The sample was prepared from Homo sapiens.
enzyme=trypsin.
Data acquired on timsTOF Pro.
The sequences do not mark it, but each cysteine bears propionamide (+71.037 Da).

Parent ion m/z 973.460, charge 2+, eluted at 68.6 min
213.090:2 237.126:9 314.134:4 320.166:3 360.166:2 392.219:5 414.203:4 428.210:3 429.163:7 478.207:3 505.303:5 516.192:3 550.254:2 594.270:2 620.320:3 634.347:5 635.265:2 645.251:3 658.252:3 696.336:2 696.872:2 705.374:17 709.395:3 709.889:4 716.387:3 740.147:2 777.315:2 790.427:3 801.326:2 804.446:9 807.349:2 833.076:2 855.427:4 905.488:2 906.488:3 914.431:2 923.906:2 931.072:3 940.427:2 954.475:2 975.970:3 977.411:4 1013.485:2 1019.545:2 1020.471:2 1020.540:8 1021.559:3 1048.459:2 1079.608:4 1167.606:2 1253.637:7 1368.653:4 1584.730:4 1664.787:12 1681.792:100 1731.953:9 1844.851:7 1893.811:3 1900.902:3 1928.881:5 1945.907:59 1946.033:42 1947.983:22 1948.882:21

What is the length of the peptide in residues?
18 residues in total.

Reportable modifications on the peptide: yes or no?
No modification to report.

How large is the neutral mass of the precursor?
1944.905 Da, from (m/z − 1.00728) × 2.

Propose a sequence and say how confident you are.
TYPDTDSFNTVAEITGSK
ID confidence: 0.99
Runners-up: none close

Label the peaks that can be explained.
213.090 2 ?
237.126 9 a2
314.134 4 internal PDT
320.166 3 ?
360.166 2 ?
392.219 5 y4
414.203 4 ?
428.210 3 ?
429.163 7 internal PDTD
478.207 3 ?
505.303 5 y5
516.192 3 internal PDTDS
550.254 2 ?
594.270 2 ?
620.320 3 ?
634.347 5 y6
635.265 2 ?
645.251 3 ?
658.252 3 ?
696.336 2 ?
696.872 2 ?
705.374 17 y7
709.395 3 ?
709.889 4 ?
716.387 3 ?
740.147 2 ?
777.315 2 ?
790.427 3 ?
801.326 2 ?
804.446 9 y8
807.349 2 ?
833.076 2 ?
855.427 4 ?
905.488 2 y9
906.488 3 ?
914.431 2 y17-NH3++
923.906 2 ?
931.072 3 ?
940.427 2 ?
954.475 2 ?
975.970 3 ?
977.411 4 ?
1013.485 2 ?
1019.545 2 y10
1020.471 2 ?
1020.540 8 ?
1021.559 3 ?
1048.459 2 ?
1079.608 4 ?
1167.606 2 ?
1253.637 7 y12
1368.653 4 y13
1584.730 4 y15
1664.787 12 y16-NH3
1681.792 100 y16
1731.953 9 ?
1844.851 7 y17
1893.811 3 ?
1900.902 3 ?
1928.881 5 ?
1945.907 59 precursor
1946.033 42 ?
1947.983 22 ?
1948.882 21 ?

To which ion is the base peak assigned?
m/z 1681.792 is labelled y16, which refers to the last 16 residues (PDTDSFNTVAEITGSK), charge 1+.

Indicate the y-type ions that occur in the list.
y4, y5, y6, y7, y8, y9, y10, y12, y13, y15, y16 and y17.